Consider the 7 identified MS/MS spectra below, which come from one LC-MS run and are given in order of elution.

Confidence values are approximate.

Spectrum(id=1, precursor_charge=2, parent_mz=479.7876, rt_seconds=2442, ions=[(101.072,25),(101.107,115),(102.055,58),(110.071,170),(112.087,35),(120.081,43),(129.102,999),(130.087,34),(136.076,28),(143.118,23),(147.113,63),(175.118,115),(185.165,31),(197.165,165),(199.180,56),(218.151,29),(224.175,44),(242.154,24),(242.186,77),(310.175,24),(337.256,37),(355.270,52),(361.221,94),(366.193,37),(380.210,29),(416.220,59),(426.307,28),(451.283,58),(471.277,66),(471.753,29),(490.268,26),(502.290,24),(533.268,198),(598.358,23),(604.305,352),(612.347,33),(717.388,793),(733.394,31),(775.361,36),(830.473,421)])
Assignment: KLLAGDVSR
Posterior probability: 0.99
Close rivals: none found
Assigned peaks: y1 175.118; y3 361.221; y5 533.268; y6 604.305; y7 717.388; y8 830.473; b2 242.186; b3 355.270; b4 426.307; b6 598.358; b2-H2O 224.175; a1 101.107; prec-NH3++ 471.277; imm(R-NH3) 112.087

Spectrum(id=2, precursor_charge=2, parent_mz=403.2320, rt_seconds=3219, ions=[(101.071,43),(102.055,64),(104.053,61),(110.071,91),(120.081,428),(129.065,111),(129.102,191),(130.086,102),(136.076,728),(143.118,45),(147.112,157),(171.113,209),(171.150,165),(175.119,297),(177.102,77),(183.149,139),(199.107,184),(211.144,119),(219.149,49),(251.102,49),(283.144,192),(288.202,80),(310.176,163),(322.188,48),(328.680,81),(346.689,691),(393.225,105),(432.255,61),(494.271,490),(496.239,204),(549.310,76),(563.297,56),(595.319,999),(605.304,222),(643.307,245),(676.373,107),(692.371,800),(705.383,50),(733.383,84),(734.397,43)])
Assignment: IPTTAFR
Posterior probability: 0.99
Close rivals: none found
Assigned peaks: y1 175.119; y2 322.188; y3 393.225; y4 494.271; y5 595.319; y6 692.371; y6++ 346.689; b2 211.144; a2 183.149; int(PT-CO) 171.113; int(PT) 199.107; imm(F) 120.081

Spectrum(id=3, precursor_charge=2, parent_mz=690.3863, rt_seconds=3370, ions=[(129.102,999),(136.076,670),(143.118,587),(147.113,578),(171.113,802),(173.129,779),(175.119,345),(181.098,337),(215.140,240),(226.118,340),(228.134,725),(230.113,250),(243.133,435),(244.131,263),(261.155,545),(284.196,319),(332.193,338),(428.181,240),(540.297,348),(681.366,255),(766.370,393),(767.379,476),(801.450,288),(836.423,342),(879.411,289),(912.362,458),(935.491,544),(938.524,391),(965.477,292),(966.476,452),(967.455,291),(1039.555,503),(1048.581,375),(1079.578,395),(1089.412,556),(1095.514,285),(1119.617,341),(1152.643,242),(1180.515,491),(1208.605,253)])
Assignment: GAVLTHENLLANK
Posterior probability: 0.99
Close rivals: none found
Assigned peaks: y1 147.113; y2 261.155; y3 332.193; y7 801.450; y8 938.524; y9 1039.555; y10 1152.643; b3 228.134; b9 935.491; b10 1048.581; b11 1119.617; y1-H2O 129.102; y2-NH3 244.131; int(AVL) 284.196

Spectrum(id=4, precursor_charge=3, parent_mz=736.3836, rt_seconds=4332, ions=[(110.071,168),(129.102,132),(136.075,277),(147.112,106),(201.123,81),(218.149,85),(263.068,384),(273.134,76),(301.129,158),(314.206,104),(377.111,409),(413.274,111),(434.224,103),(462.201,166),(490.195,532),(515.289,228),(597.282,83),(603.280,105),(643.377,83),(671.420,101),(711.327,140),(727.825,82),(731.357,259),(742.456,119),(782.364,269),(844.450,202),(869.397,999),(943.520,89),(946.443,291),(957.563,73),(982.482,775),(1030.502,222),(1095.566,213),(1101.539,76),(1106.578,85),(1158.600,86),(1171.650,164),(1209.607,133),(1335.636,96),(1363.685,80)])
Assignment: KIGTLAGTGGSYAGEITDPAAEK
Posterior probability: 0.90
Close rivals: none found
Assigned peaks: y1 147.112; y5 515.289; y7 731.357; y8 844.450; y10 1030.502; y11 1101.539; b8 742.456; b11 943.520; b12 1106.578; b15 1363.685; y1-H2O 129.102; y20-NH3++ 946.443; imm(Y) 136.075
Probable second peptide in the scan: M[+15.9949]DNLLSANYTDAK/2 at m/z 736.34, with y2 218.149; b2 263.068; b3 377.111; y4 434.224; b4 490.195; b5 603.280; y6 711.327; y7 782.364; y8 869.397; y9 982.482; y10 1095.566; y11 1209.607

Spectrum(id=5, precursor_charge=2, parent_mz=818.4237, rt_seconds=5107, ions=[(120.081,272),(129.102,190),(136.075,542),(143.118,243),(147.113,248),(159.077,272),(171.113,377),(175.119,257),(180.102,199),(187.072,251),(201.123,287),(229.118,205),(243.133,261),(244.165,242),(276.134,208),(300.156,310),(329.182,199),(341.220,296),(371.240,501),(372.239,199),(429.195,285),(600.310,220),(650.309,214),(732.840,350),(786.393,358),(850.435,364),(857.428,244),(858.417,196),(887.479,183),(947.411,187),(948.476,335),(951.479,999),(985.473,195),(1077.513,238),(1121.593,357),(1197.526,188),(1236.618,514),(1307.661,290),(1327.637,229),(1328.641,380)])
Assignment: VAGTADGITSLQM[+15.9949]DIK
Posterior probability: 0.90
Close rivals: none found
Assigned peaks: y1 147.113; y5 650.309; y7 850.435; y8 951.479; y10 1121.593; y11 1236.618; y12 1307.661; b2 171.113; b4 329.182; b9 786.393; y1-H2O 129.102; y8-CH4SO 887.479; a2 143.118

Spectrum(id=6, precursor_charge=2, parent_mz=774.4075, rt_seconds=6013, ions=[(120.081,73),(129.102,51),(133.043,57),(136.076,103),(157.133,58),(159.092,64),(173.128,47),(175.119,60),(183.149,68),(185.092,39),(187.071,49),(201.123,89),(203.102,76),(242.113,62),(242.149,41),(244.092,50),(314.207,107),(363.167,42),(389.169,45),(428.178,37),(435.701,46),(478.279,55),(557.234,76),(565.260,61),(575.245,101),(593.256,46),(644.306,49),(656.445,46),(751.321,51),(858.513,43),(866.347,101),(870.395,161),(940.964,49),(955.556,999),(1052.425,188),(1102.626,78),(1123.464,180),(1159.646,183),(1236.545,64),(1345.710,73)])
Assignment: TTGEGFPSDAIILAR
Posterior probability: 0.99
Close rivals: none found
Assigned peaks: y1 175.119; y6 656.445; y9 955.556; y9++ 478.279; y10 1102.626; y11 1159.646; y13 1345.710; b2 203.102; b4 389.169; b6 593.256; b2-H2O 185.092; b3-H2O 242.113; b5-H2O 428.178; b6-H2O 575.245; a6 565.260; int(GE) 187.071; int(GEG) 244.092; imm(F) 120.081

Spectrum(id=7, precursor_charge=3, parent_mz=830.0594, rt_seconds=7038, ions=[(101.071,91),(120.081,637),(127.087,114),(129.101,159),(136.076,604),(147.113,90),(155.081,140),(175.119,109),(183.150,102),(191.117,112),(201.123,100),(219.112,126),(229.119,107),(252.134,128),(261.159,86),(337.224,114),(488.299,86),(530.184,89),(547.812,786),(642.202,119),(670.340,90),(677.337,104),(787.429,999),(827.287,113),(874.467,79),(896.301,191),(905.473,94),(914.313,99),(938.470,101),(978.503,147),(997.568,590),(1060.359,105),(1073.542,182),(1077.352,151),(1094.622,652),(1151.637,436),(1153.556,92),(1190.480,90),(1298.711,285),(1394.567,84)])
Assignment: M[+15.9949]GC[+57.0215]NYGQSYLFGPPIPSESVLR
Posterior probability: 0.90
Close rivals: none found
Assigned peaks: y1 175.119; y7 787.429; y9 997.568; y10 1094.622; y10++ 547.812; y11 1151.637; y12 1298.711; b5 642.202; b7 827.287; b8 914.313; b12 1394.567; b8-H2O 896.301; b9-NH3 1060.359; int(GP-CO) 127.087; int(GP) 155.081; int(GPP) 252.134; int(LF) 261.159; imm(Q) 101.071; imm(F) 120.081; imm(Y) 136.076

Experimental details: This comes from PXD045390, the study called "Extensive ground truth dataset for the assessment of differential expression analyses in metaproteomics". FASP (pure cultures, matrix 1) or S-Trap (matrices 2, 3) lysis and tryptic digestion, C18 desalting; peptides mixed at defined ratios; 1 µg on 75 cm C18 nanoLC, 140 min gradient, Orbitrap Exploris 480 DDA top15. Protein cleavage by trypsin. Data were collected with HCD fragmentation on Orbitrap Exploris 480.